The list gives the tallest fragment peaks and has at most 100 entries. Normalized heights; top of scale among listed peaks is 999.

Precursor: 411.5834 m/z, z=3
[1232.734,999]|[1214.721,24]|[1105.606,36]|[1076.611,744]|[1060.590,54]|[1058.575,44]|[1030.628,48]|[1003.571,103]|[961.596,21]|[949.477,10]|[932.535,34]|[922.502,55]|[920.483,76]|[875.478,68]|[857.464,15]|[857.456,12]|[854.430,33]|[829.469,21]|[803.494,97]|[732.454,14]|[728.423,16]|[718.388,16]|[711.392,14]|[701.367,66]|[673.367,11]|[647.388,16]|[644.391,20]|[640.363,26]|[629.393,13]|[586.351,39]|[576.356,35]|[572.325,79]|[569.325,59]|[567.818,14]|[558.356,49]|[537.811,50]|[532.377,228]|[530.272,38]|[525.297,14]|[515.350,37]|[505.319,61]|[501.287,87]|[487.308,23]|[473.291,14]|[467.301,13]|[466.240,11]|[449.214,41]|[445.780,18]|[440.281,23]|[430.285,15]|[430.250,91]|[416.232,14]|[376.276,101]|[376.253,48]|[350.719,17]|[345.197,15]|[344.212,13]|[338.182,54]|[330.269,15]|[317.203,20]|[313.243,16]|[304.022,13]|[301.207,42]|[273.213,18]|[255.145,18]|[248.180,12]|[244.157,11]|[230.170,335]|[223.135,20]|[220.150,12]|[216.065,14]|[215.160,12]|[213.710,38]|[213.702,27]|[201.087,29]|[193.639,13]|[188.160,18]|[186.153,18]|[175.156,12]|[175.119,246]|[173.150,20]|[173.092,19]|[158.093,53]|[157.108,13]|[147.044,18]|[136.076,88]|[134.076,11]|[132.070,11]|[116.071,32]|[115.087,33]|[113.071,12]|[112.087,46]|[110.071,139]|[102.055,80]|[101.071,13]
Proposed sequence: [+229.1629]-AEAAEK[+229.1629]R
Match probability: 98%
Not ruled out: none close
Mass error: -0.5 ppm
Backbone bonds with an ion: 6 of 6
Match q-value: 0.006
Stretches of unproven order: none
What each peak is:
175.12,y1
532.38,y2
732.45,y4
803.49,y5
932.54,y6
301.21,b1
430.25,b2
501.29,b3
572.33,b4
701.37,b5
157.11,y1-18
158.09,y1-17
515.35,y2-17
644.39,y3-17
273.21,a1
473.29,a3
673.37,a5
1232.73,parent
102.06,immonium E
112.09,immonium R-17
230.17,cleaved tag

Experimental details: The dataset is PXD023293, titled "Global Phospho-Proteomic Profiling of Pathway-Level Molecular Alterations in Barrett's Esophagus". Source species: Homo sapiens. Conditions of this sample: material: esophageal biopsy; multiplexed: Barrett's esophagus, paired adjacent normal and non-Barrett's control biopsies. Enzyme used for proteolysis: trypsin. Instrument: Q Exactive HF-X. Fragments with a clear isotope pattern were recalculated as singly charged ions.